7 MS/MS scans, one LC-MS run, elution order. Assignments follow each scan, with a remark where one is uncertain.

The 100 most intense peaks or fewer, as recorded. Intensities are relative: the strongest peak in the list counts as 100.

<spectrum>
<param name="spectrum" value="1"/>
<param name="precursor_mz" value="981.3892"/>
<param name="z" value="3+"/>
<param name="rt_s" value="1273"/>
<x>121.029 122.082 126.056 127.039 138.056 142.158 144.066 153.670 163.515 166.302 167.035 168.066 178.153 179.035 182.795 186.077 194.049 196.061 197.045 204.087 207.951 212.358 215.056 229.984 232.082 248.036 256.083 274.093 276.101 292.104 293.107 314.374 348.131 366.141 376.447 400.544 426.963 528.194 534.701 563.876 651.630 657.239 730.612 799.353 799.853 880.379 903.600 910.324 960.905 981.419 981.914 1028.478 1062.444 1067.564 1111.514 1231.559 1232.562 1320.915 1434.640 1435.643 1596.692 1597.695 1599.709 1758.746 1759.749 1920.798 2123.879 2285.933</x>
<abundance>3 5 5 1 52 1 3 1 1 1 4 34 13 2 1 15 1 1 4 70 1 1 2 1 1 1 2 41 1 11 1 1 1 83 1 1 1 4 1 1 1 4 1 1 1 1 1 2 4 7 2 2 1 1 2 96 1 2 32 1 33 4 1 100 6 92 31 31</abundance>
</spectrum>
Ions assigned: no ion series assigned
Candidate sequences: unassigned

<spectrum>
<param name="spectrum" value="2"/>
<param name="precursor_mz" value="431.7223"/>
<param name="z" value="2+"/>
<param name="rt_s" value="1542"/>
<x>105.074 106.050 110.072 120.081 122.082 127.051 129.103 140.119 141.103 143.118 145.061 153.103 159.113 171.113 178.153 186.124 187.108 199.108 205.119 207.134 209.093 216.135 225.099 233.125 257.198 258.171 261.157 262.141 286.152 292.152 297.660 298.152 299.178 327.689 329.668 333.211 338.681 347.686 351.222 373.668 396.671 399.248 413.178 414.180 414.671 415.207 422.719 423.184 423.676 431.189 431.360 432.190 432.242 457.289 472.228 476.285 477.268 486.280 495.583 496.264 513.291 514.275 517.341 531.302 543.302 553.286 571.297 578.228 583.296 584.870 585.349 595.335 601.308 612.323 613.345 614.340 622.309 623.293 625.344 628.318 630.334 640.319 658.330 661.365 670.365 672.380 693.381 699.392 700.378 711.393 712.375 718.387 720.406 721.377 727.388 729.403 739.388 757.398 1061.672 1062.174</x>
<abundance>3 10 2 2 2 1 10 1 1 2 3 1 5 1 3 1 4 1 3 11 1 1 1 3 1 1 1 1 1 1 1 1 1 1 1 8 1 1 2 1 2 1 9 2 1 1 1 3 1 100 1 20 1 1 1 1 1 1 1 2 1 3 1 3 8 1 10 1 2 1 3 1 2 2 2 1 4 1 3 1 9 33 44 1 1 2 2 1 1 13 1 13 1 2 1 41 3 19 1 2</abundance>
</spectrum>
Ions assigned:
| m/z | ion |
|---|---|
| 106.050 | y1 +S |
| 205.119 | y2 +V |
| 292.152 | y3 +S |
| 661.365 | y7 |
| 718.387 | y8 +G |
| 145.061 | b2 +GS |
| 415.207 | b5 +GGR |
| 472.228 | b6 +G |
| 571.297 | b7 +V |
| 286.152 | b7 2+ |
| 658.330 | b8 +S |
| 329.668 | b8 2+ |
| 757.398 | b9 +V |
| 187.108 | y2-H2O |
| 700.378 | y8-H2O |
| 127.051 | b2-H2O |
| 553.286 | b7-H2O |
| 640.319 | b8-H2O |
| 739.388 | b9-H2O |
| 543.302 | a7 |
| 630.334 | a8 |
| 729.403 | a9 |
| 422.719 | parent-H2O 2+ |
Candidate sequences:
1. GSGGRGVSVS | 0.98

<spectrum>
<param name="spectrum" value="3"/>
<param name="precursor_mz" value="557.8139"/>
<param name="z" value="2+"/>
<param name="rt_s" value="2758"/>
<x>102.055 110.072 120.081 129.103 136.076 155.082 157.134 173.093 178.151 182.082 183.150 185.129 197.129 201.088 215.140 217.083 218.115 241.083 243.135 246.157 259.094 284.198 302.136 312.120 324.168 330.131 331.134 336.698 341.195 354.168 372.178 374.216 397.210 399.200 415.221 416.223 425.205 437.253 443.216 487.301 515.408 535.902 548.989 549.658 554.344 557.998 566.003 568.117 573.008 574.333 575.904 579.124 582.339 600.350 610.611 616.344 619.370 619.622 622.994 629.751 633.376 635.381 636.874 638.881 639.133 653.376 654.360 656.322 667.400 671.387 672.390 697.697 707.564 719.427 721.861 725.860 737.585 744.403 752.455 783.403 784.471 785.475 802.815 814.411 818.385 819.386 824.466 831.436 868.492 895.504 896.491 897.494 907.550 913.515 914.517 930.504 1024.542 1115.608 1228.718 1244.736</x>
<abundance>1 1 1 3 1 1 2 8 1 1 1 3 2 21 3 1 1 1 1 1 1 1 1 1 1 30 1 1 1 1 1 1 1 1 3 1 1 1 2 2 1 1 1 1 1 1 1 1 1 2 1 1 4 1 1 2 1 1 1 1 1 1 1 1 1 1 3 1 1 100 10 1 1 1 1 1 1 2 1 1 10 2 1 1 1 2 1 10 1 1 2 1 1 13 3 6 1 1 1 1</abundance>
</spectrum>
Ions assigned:
| m/z | ion |
|---|---|
| 246.157 | y2 +RA |
| 374.216 | y3 +Q |
| 487.301 | y4 +L |
| 616.344 | y5 +E |
| 744.403 | y6 +Q |
| 831.436 | y7 +S |
| 930.504 | y8 +V |
| 185.129 | b2 +AL |
| 284.198 | b3 +V |
| 814.411 | y7-NH3 |
| 157.134 | a2 |
| 102.055 | immonium E |
Candidate sequences:
1. ALVSQELQRA | 0.90
Likely also present: AEEIPSRIQA (2+, m/z 557.30): b2 201.088, y2 218.115, b3 330.131, b4 443.216, y5 574.333, y6 671.387, b7 783.403, y7 784.471, b8 896.491, y8 913.515, b9 1024.542

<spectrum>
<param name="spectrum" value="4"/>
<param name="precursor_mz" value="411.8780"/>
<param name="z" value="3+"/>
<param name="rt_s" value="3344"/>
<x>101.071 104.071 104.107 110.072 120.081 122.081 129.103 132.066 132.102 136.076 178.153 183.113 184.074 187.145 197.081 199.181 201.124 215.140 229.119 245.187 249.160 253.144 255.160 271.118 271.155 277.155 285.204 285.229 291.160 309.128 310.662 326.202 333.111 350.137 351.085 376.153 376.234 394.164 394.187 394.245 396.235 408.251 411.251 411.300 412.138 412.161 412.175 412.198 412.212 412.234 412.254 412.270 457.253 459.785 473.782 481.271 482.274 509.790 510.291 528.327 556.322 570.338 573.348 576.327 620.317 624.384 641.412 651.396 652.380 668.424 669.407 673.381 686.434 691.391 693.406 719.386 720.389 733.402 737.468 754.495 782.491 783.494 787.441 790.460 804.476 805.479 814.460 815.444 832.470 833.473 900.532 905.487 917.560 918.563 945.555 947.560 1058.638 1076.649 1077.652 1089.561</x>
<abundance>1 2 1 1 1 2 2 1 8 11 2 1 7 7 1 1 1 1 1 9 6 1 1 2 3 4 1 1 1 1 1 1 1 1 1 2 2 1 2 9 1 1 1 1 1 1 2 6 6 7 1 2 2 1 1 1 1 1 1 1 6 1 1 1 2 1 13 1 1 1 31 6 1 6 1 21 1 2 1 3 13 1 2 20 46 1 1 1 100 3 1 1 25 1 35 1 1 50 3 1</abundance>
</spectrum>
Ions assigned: no ion series assigned
Candidate sequences: no reliable match

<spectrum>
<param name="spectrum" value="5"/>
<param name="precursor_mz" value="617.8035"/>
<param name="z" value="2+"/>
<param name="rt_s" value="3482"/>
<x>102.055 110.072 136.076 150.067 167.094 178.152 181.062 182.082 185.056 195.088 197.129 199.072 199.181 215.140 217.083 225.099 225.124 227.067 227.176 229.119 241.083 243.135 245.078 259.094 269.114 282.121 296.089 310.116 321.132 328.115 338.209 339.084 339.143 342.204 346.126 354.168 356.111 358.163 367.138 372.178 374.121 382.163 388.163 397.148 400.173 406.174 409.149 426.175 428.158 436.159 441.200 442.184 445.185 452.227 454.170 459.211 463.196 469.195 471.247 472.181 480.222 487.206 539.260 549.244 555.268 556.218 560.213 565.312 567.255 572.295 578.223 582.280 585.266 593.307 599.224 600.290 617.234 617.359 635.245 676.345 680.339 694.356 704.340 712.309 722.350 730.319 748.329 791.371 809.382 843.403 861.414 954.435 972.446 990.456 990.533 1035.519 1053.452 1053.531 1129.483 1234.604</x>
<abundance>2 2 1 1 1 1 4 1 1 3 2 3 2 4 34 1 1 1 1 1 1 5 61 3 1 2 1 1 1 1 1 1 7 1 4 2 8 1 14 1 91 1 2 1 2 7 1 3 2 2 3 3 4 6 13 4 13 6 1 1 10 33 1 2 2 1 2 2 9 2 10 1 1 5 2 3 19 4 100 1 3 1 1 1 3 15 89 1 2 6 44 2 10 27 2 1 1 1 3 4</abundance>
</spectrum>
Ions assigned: no ion series assigned
Candidate sequences: not identified
Several fragments fit a peptide of similar m/z: DEELLGDGHSY (2+, m/z 617.76): y1 182.082, b2 245.078, y2 269.114, b3 374.121, y3 406.174, y4 463.196, b4 487.206, y5 578.223, b5 600.290, y6 635.245, y7 748.329, y8 861.414, y9 990.456, b10 1053.452

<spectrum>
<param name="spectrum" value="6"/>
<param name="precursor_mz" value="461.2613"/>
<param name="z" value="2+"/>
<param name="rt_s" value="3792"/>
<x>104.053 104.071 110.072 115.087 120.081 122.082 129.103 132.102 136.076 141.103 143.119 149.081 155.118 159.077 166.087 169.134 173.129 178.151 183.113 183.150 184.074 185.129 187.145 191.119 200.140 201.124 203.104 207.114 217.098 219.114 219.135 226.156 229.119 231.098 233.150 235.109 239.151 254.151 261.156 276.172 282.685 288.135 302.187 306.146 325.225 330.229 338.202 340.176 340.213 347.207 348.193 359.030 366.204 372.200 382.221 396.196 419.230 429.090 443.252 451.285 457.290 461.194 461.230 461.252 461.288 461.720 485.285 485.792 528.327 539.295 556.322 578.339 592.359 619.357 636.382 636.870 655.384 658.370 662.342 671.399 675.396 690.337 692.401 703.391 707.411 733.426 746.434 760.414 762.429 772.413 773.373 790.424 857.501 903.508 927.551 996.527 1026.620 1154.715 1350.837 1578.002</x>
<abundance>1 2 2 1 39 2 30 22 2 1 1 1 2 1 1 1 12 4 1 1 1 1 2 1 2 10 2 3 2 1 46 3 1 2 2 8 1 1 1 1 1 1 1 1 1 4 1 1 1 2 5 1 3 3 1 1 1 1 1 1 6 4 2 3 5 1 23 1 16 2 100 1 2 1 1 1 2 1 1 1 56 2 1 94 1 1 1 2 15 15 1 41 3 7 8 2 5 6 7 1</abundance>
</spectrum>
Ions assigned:
| m/z | ion |
|---|---|
| 132.102 | y1 +I |
| 219.135 | y2 +S |
| 366.204 | y3 +F |
| 159.077 | b2 +TG |
| 372.200 | b4 +RG |
| 485.285 | b5 +I |
| 556.322 | b6 +A |
| 703.391 | b7 +F |
| 790.424 | b8 +S |
| 201.124 | y2-H2O |
| 348.193 | y3-H2O |
| 419.230 | y4-H2O |
| 539.295 | b6-NH3 |
| 772.413 | b8-H2O |
| 457.290 | a5 |
| 528.327 | a6 |
| 675.396 | a7 |
| 762.429 | a8 |
| 185.129 | IA internal |
| 191.119 | AF-CO internal |
| 207.114 | FS-CO internal |
| 217.098 | FS-H2O internal |
| 219.114 | AF internal |
| 235.109 | FS internal |
| 288.135 | AFS-H2O internal |
| 306.146 | AFS internal |
| 120.081 | immonium F |
Candidate sequences:
1. TGRGIAFSI | 0.55
2. RSAGLAFSL | 0.35
The evidence is split between these peptides.

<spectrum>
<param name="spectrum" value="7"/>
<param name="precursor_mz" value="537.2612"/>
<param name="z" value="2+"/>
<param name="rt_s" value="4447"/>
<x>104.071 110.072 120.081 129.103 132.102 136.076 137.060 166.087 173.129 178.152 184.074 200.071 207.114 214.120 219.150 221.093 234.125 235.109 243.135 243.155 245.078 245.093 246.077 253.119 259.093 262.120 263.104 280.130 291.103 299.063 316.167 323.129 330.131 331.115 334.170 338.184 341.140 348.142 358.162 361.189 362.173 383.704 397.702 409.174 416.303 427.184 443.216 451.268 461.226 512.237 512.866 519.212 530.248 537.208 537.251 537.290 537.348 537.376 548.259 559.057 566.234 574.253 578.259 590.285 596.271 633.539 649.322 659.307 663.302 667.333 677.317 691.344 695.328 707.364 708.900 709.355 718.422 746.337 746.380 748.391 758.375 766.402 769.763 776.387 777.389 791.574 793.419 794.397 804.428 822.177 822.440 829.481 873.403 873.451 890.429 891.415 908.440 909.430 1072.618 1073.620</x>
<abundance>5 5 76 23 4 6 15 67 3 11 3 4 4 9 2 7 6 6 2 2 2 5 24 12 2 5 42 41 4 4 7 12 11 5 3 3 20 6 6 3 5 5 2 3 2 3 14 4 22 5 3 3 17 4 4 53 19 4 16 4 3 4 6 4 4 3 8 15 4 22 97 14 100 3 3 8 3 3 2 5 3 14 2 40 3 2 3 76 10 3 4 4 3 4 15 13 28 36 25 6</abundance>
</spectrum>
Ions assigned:
| m/z | ion |
|---|---|
| 166.087 | y1 +F |
| 280.130 | y2 +N |
| 873.403 | y7 |
| 695.328 | b6 |
| 794.397 | b7 +V |
| 908.440 | b8 +N |
| 262.120 | y2-H2O |
| 263.104 | y2-NH3 |
| 361.189 | y3-H2O |
| 362.173 | y3-NH3 |
| 677.317 | b6-H2O |
| 776.387 | b7-H2O |
| 890.429 | b8-H2O |
| 891.415 | b8-NH3 |
| 173.129 | a2 |
| 667.333 | a6 |
| 766.402 | a7 |
| 214.120 | VN internal |
| 120.081 | immonium F |
| 136.076 | immonium Y |
| 777.389 | b7-H2O isotope |
Candidate sequences:
1. TVETYTVNF | 0.75

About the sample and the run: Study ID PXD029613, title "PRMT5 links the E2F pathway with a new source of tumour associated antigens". The analysed material came from Homo sapiens. Sample conditions: strain: HCT116; material: colon cancer cells. Protease treatment was omitted before the peptides were measured. Instrument used: Orbitrap Fusion Lumos.